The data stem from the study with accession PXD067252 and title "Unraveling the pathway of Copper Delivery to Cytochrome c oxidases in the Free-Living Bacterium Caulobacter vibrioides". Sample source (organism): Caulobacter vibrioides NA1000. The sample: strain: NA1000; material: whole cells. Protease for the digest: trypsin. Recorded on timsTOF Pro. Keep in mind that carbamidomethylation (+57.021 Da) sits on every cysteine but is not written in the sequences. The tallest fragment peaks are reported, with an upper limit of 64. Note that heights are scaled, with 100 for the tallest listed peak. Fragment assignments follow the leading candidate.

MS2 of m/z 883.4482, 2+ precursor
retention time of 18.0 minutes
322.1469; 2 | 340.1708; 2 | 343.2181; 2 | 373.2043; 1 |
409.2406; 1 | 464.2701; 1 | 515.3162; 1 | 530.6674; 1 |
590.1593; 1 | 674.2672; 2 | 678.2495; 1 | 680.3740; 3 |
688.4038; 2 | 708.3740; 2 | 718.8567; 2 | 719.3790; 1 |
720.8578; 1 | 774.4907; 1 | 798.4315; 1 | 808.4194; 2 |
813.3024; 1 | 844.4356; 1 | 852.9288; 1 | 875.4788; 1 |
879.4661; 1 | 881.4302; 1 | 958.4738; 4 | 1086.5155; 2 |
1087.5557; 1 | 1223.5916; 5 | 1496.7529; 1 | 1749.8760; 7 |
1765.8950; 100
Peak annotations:
- b7, 680.3740
- b8, 808.4194
- y8, 844.4356
- y9, 958.4738
- y10, 1086.5155
- y11, 1223.5916
- prec, 1765.8950
Ranking: {"GTAVTLHQNGQNTTAPR": "90%"}
Modified residues: none
Explained intensity: 73%
Bonds covered: 4 of 16
Precursor neutral mass: 1764.882 Da